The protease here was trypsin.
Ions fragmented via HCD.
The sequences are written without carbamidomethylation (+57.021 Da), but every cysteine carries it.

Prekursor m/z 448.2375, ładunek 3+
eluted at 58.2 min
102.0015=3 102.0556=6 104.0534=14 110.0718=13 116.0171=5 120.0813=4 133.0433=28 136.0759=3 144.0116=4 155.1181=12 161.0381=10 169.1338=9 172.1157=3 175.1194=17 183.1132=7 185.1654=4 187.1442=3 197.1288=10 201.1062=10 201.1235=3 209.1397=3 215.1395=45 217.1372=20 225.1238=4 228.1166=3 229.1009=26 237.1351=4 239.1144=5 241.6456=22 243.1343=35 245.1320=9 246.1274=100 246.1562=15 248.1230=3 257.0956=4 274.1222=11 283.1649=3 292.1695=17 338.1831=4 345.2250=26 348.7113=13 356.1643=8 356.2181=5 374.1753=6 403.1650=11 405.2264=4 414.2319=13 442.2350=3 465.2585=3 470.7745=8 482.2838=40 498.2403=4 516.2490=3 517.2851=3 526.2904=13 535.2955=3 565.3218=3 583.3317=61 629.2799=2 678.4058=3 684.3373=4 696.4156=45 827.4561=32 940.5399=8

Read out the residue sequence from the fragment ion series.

The precursor sits at m/z 448.2375 with charge 3+, so the neutral mass is 1341.691 Da.

y-ion series, C-terminus onward, starting at 19.018 (water plus a proton):
y1 175.1194: +156.1016 = R
y2 246.1562: +71.0368 = A
y3 345.2250: +99.0688 = V
y4 482.2838: +137.0588 = H
y5 583.3317: +101.0479 = T
y6 696.4156: +113.0839 = L/I
y7 827.4561: +131.0405 = M
y8 940.5399: +113.0838 = L/I
Delta (MH+ - last y): 402.16 = a gap that this step does not resolve

From a start of one proton (1.007), the b ions read from the N-terminal end:
b2 274.1222: +273.1149 = a gap consistent with C(+57.02) + L/I, or S + W
b3 403.1650: +129.0428 = E
b4 516.2490: +113.0840 = L/I

Partial sequence: (273.1149 Da)ELMLTHVAR. L = Leu or Ile.

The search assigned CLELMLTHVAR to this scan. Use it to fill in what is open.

C[Carbamidomethyl]L accounts for the 273.1149 gap (calc. 273.115).
Its calculated mass is 1341.690 Da, and the precursor gives 1341.691.

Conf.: firm
Explained peaks: [(102.0556, "E immonium"), (104.0534, "M immonium"), (110.0718, "H immonium"), (133.0433, "a1"), (175.1194, "y1"), (187.1442, "int. LT-CO"), (197.1288, "int. LT-H2O"), (209.1397, "int. HV-CO"), (215.1395, "int. LT"), (217.1372, "int. LM-CO"), (225.1238, "int. LE-H2O"), (237.1351, "int. HV"), (239.1144, "int. TH"), (241.6456, "y4++"), (243.1343, "int. LE"), (245.1320, "int. LM"), (246.1274, "a2"), (246.1562, "y2"), (274.1222, "b2"), (283.1649, "y5-H2O++"), (292.1695, "y5++"), (338.1831, "int. THV"), (345.2250, "y3"), (348.7113, "y6++"), (356.1643, "int. ELM-H2O"), (356.2181, "int. LEL"), (374.1753, "int. ELM"), (403.1650, "b3"), (405.2264, "y7-H2O++"), (414.2319, "y7++"), (442.2350, "p-H2O+++"), (465.2585, "y4-NH3"), (470.7745, "y8++"), (482.2838, "y4"), (498.2403, "b4-H2O"), (516.2490, "b4"), (526.2904, "y9-H2O++"), (535.2955, "y9++"), (565.3218, "y5-H2O"), (583.3317, "y5"), (629.2799, "b5-H2O"), (678.4058, "y6-H2O"), (696.4156, "y6"), (827.4561, "y7"), (940.5399, "y8")]